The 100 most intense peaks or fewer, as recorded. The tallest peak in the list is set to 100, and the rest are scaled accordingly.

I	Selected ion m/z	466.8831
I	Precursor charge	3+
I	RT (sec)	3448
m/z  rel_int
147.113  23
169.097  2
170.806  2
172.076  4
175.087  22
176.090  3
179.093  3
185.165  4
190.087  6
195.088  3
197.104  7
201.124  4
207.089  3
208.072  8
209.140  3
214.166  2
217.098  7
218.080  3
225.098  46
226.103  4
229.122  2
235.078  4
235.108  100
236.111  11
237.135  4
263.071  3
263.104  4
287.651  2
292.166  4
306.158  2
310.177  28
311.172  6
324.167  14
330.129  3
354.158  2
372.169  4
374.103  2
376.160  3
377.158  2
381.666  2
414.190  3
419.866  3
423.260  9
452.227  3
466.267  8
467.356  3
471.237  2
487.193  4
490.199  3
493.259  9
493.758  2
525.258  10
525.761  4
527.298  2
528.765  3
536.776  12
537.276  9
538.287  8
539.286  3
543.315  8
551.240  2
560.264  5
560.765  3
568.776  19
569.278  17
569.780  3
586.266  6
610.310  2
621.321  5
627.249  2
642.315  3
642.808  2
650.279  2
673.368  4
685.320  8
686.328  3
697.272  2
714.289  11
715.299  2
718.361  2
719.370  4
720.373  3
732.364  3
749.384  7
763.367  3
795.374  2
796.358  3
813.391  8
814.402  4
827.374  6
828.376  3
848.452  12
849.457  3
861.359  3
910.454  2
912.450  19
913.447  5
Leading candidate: DFSHVQM(+15.99)DIYK (high)
Modifications: oxidation on M7
Elemental formula: C62H91N15O20S
Precursor error: -0.8 ppm
Intensity explained: 72%
Organism: Ramazzottius varieornatus
Order not shown by the fragments: none
Peak annotations: 235.11 a2 | 225.10 int. SH | 310.18 y2 | 147.11 y1 | 912.45 y7 | 568.78 y9++ | 569.28 y9++ iso1 | 324.17 int. SHV | 536.78 y9-CH4SO++ | 848.45 y7-CH4SO | 236.11 a2 iso1 | 525.26 y8++ | 537.28 y9-CH4SO++ iso1 | 423.26 y3 | 493.26 y8-CH4SO++ | 813.39 y6 | 538.29 y4 | 685.32 y5 | 749.38 y6-CH4SO | 197.10 int. SH-CO | 586.27 b5 | 913.45 y7 iso1 | 560.26 y9-NH3++ | 263.10 b2 | 372.17 int. FSH | 235.08 int. M(+15.99)D-CO | 487.19 b4 | 237.14 int. HV | 292.17 y2-H2O | 226.10 int. SH iso1 | 525.76 y8++ iso1 | 452.23 int. SHVQ | 686.33 y5 iso1 | 209.14 int. HV-CO | 207.09 int. SH-H2O | 642.32 y10++ | 569.78 y9++ iso2 | 796.36 y6-NH3 | 263.07 int. M(+15.99)D | 849.46 y7-CH4SO iso1 | 490.20 int. VQM(+15.99)D | 861.36 b7 | 560.77 y9-NH3++ iso1 | 539.29 y4 iso1 | 354.16 int. FSH-H2O | 493.76 y8-CH4SO++ iso1 | 471.24 int. FSHV | 795.37 y6-H2O | 306.16 int. SHV-H2O | 610.31 y10-CH4SO++

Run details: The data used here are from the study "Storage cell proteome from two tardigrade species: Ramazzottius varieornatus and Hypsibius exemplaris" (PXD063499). Organisms in this study: Ramazzottius varieornatus and Hypsibius exemplaris. Conditions of this sample: material: storage cells; treatment: starved 48 h. The protease here was trypsin. Instrument: Orbitrap Exploris 480, HCD.